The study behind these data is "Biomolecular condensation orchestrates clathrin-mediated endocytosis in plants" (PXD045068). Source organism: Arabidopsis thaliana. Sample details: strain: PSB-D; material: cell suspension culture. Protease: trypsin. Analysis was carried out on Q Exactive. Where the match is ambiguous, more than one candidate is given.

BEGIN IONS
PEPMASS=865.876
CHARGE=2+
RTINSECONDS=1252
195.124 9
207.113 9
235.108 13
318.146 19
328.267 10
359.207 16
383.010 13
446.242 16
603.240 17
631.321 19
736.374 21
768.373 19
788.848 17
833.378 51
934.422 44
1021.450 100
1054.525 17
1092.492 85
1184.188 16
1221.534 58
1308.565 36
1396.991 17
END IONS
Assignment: FSTSSEASTSDANSPSR
Assignment confidence: 99%
Formula: C68H107N21O32
Share of listed intensity explained: 75%
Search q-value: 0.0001
Fragment ions:
207.113: a2
235.108: b2
318.146: b3-18
359.207: y3
446.242: y4
631.321: y6
833.378: y8
934.422: y9
1021.450: y10
1092.492: y11
1221.534: y12
1308.565: y13